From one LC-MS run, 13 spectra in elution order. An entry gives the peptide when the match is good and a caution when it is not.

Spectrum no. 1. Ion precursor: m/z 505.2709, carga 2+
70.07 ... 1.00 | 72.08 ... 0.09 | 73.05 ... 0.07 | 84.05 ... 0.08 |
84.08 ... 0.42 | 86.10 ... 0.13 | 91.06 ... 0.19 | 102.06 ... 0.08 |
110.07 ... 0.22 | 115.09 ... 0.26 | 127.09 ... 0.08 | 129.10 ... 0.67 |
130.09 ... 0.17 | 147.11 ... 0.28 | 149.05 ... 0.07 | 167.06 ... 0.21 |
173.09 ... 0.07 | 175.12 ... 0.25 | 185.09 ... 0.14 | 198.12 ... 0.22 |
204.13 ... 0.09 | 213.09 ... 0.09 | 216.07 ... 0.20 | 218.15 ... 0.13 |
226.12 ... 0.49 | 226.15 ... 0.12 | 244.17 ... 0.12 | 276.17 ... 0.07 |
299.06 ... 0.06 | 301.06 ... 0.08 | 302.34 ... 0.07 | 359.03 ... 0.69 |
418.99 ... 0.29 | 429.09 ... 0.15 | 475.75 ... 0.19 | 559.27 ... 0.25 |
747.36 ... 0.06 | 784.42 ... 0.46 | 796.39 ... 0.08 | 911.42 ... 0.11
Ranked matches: no reliable match

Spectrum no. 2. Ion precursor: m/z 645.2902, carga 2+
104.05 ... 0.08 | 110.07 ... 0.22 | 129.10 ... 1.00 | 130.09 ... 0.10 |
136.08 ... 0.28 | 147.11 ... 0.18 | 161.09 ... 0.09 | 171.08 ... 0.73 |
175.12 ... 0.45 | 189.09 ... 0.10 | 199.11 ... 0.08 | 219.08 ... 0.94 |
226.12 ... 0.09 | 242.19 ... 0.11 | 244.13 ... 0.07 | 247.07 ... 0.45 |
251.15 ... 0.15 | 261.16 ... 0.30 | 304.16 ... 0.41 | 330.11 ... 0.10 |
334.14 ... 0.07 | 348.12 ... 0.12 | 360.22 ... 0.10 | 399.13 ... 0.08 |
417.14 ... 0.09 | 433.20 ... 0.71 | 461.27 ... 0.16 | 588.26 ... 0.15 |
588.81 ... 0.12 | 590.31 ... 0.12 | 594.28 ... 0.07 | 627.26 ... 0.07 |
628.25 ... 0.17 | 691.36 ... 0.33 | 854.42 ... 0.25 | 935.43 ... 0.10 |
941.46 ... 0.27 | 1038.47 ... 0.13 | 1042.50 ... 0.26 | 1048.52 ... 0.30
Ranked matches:
#1 DMTSYTETVNK as its M+1 isotope [0.90]
Modified residues: none | Intensity explained: 64% | Bonds covered: 9 of 10
Peaks accounted for:
y1-H2O 129.10
a2 219.08
internal-TS-H2O 171.08
b2 247.07
y6 691.36
y2 261.16
imm(Y) 136.08
y8 941.46
y9 1042.50
y7 854.42
y1 147.11
y4 461.27
y5 590.31
b3 348.12
y3 360.22
internal-TS 189.09
b3-H2O 330.11
y1-NH3 130.09
internal-TS-CO 161.09
b4-H2O 417.14
imm(M) 104.05
y2-NH3 244.13

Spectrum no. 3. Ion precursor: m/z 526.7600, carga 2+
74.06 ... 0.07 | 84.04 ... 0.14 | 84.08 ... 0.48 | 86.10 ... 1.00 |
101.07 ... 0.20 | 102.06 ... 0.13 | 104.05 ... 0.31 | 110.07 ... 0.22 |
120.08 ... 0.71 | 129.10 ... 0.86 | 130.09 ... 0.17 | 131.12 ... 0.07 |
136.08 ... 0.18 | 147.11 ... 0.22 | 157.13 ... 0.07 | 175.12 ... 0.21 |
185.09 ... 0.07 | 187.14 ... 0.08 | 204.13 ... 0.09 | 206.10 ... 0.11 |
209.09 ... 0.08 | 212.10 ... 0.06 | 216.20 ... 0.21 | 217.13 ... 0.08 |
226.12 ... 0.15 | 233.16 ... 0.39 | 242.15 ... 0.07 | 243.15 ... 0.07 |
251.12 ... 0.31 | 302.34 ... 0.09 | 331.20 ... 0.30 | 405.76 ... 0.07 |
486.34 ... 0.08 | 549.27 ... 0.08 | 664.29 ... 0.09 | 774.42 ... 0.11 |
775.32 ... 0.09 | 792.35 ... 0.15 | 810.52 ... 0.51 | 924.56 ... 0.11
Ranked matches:
#1 FLQDSMPSK [0.85]
#2 none of these [0.15]
Modified residues: none | Intensity explained: 64% | Bonds covered: 5 of 8 | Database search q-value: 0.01
Peaks accounted for:
imm(L/I) 86.10
y1-H2O 129.10
imm(F) 120.08
imm(K-NH3) 84.08
a2 233.16
imm(M) 104.05
y3 331.20
y1 147.11
imm(Q) 101.07
y1-NH3 130.09
y7 792.35
imm(Q-NH3) 84.04
y7-NH3 775.32
y6 664.29
y5 549.27
internal-LQ 242.15
b2-H2O 243.15
internal-PS 185.09

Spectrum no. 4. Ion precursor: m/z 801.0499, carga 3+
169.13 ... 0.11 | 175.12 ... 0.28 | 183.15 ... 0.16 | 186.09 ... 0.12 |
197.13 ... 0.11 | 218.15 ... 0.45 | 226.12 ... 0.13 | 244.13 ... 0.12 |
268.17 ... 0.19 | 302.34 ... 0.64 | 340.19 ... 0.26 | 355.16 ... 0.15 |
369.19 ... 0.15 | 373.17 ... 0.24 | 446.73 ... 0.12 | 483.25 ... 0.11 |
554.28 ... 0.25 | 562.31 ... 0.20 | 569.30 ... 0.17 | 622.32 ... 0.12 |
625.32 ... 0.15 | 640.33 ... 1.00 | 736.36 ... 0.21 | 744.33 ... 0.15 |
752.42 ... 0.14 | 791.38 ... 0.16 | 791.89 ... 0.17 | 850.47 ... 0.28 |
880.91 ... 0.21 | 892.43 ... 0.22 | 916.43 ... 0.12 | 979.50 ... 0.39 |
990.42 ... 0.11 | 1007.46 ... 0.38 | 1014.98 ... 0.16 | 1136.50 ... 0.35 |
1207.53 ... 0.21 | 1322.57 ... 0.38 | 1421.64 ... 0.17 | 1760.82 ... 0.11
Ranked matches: none found

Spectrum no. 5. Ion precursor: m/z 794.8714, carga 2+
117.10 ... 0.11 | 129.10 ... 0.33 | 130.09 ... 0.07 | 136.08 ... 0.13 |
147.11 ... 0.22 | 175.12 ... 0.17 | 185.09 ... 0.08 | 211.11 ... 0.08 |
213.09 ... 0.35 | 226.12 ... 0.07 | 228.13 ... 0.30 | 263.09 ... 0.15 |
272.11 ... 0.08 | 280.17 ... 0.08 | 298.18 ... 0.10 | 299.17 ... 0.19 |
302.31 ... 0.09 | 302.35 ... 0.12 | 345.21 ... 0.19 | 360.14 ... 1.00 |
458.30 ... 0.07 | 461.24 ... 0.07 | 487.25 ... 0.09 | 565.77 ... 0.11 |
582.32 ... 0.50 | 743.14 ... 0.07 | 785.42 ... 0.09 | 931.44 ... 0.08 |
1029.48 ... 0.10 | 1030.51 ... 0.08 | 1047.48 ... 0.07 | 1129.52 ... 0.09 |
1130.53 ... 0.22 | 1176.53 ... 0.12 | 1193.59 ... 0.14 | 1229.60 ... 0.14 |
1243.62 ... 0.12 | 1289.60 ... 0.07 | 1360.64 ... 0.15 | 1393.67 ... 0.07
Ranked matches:
#1 SLKTDNAVDDAVPDE [0.60]
#2 none of these [0.40]
Peaks accounted for:
y3 360.14
b11 1130.53
y2 263.09
b12 1229.60
b11++ 565.77

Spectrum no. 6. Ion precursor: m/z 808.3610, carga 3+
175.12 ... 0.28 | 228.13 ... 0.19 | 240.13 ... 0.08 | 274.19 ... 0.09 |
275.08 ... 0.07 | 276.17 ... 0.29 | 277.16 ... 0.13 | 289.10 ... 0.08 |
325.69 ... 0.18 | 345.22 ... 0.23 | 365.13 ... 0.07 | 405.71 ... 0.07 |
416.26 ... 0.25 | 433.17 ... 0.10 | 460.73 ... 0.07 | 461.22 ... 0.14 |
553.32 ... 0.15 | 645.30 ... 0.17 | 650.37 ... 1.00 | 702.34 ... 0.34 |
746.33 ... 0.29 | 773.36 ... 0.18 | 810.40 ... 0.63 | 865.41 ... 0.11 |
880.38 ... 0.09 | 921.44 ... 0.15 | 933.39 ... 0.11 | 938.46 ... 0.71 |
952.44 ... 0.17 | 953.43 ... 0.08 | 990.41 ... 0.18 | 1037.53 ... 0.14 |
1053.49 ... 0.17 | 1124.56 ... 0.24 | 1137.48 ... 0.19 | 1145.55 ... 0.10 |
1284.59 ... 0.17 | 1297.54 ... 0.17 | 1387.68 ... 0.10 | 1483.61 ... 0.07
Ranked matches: unknown

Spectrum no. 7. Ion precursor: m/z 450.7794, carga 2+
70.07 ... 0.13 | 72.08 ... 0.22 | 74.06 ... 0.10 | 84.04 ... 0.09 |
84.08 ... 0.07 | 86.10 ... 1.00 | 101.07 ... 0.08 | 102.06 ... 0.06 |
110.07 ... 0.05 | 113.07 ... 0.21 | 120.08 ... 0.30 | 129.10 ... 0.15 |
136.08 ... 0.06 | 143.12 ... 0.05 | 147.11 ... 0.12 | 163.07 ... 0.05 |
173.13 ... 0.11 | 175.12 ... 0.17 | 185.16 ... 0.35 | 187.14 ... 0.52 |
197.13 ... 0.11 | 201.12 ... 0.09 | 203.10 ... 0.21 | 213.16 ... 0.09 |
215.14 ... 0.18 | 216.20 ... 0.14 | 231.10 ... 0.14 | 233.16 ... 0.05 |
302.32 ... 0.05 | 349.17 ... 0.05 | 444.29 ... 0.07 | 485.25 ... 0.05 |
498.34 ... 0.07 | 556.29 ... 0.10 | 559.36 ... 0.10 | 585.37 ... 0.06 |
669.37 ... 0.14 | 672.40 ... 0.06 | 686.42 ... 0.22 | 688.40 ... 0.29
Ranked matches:
#1 VIEASILR [0.40]
#2 TLTSPLIR [0.30]
#3 none of these [0.30]
More than one sequence is compatible with the scan.
Peaks accounted for, taking the likeliest candidate:
imm(L/I) 86.10
a2 185.16
y6 688.40
imm(V) 72.08
y1 175.12
y5 559.36
b2 213.16
imm(E-H2O) 84.04
imm(E) 102.06

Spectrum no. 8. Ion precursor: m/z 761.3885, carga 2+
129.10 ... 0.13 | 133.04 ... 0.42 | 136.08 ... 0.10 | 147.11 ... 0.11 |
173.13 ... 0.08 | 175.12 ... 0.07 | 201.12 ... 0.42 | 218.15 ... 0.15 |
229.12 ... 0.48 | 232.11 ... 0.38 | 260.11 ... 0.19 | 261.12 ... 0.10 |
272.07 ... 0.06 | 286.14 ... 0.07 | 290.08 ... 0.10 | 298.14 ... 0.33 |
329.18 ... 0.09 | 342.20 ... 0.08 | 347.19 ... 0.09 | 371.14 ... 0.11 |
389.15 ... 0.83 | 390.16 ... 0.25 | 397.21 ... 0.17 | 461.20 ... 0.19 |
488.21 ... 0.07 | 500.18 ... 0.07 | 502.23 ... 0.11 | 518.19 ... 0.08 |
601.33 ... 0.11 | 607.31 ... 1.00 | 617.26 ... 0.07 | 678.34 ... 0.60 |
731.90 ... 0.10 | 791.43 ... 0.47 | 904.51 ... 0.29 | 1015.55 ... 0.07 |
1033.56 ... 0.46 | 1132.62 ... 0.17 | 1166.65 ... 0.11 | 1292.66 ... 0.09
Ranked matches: unassigned
Several fragments fit a peptide of similar m/z: VEC[Carbamidomethyl]VEILAPYEAK (2+), giving y1 147.11, y2 218.15, b2 229.12, y3 347.19, b3 389.15, b4 488.21, y5 607.31, b5 617.26, y6 678.34, y7 791.43, y8 904.51, y9 1033.56, y10 1132.62, y11 1292.66

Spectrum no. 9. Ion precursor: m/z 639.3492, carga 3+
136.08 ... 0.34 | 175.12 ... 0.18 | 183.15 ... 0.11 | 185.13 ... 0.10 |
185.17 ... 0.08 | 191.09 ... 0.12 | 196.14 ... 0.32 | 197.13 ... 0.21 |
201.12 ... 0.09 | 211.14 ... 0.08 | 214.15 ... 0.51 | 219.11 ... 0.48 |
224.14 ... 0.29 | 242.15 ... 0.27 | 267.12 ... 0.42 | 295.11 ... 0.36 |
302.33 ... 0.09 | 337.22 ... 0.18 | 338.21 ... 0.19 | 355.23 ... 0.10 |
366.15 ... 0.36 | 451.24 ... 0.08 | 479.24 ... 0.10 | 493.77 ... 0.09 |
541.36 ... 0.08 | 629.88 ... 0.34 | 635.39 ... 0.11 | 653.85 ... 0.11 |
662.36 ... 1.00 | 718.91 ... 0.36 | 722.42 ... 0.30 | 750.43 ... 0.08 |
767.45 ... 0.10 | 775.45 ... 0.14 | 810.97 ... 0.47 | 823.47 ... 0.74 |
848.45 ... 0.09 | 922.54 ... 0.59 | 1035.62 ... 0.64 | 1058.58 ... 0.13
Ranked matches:
#1 YMAIIPTMLNPEIRPR as its M+1 isotope [0.90]
Modified residues: none | Intensity explained: 40% | Bonds covered: 7 of 15
Peaks accounted for:
y11++ 662.36
y14++ 810.97
a2 267.12
y12++ 718.91
b2 295.11
b3 366.15
imm(Y) 136.08
y1 175.12
y13++ 775.45
y11-NH3++ 653.85
y6 767.45
b4 479.24
y4 541.36
y6-NH3 750.43
a4 451.24
Likely also present: QIIVTSFSLLR (2+), giving b2 242.15, b3 355.23, y5 635.39, y6 722.42, y7 823.47, y8 922.54, y9 1035.62

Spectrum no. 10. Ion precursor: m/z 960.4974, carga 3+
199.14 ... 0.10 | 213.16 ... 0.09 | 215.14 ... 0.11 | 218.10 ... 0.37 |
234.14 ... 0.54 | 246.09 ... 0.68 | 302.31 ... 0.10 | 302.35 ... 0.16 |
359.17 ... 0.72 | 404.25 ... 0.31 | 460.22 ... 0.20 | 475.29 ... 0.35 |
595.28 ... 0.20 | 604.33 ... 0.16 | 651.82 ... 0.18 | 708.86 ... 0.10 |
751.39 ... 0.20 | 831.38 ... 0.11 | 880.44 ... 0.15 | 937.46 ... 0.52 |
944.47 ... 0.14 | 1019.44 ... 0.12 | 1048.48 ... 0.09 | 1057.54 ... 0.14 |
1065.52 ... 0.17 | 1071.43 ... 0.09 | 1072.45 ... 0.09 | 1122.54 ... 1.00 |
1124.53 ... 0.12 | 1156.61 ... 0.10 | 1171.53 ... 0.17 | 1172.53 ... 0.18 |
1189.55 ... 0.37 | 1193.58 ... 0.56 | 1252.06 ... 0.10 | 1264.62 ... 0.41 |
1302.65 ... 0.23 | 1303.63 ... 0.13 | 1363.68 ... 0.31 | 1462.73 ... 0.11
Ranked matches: unassigned
Several fragments fit a peptide of similar m/z: NMITGTSQADVAILVVAAGQGEFEAGISK (3+), giving y2 234.14, b2 246.09, b3 359.17, y4 404.25, b4 460.22, y5 475.29, y6 604.33, y8 880.44, y9 937.46, y10 1065.52, y11 1122.54, b12 1189.55, y12 1193.58, y13 1264.62, y14 1363.68

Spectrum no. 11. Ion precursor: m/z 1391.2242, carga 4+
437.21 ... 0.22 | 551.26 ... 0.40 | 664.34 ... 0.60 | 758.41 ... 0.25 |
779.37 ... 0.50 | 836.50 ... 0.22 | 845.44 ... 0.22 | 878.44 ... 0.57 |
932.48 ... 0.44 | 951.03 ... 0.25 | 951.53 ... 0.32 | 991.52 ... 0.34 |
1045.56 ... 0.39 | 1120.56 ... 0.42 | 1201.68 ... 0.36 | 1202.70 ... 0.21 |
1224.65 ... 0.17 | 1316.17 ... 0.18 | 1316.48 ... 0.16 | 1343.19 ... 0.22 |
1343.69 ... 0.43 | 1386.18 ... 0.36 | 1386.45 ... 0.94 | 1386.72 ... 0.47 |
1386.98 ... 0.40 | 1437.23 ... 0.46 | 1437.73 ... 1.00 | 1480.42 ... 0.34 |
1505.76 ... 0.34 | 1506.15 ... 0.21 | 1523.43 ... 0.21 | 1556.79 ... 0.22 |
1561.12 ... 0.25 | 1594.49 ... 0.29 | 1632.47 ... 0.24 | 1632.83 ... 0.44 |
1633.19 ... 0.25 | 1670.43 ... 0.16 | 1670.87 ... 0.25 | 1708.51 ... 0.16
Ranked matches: none found

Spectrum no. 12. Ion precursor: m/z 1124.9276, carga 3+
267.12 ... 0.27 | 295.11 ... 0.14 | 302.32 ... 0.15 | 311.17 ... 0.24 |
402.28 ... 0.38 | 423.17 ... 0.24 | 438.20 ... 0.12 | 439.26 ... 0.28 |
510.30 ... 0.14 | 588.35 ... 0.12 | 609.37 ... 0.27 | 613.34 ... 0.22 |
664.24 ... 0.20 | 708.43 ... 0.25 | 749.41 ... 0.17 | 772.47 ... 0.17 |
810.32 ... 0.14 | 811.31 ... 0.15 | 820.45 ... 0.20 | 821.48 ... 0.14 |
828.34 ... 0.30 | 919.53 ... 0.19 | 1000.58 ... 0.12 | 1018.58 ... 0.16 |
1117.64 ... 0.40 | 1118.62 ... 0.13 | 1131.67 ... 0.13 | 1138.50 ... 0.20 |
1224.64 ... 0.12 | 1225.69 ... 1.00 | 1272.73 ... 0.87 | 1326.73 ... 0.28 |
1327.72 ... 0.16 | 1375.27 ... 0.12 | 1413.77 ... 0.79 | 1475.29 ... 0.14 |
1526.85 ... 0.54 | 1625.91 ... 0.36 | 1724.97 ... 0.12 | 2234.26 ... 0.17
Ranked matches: no peptide assigned

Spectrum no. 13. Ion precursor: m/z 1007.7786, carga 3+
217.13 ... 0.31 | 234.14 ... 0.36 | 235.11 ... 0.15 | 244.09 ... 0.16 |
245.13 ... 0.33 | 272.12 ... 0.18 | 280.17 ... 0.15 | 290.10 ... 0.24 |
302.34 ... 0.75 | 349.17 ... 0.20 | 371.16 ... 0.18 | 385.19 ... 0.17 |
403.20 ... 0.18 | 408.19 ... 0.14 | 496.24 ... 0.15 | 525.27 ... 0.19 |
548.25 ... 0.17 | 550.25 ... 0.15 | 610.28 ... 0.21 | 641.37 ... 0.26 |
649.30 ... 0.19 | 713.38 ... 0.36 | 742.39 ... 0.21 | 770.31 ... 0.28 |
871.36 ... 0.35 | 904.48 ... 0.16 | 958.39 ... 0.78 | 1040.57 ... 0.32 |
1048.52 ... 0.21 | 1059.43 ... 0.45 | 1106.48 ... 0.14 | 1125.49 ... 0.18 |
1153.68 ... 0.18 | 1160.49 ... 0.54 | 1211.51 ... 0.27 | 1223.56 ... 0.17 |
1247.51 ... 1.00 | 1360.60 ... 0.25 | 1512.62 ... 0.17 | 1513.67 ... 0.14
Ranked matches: no peptide assigned

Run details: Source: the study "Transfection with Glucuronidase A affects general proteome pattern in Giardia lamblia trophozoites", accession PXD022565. The sample under study is from Giardia duodenalis assemblage B. Sample conditions: strain: WBC6; material: trophozoites; genotype: wild type (untransfected); medium: modified TYI-S-33. Enzyme used for proteolysis: trypsin. Setup: Q Exactive HF, HCD.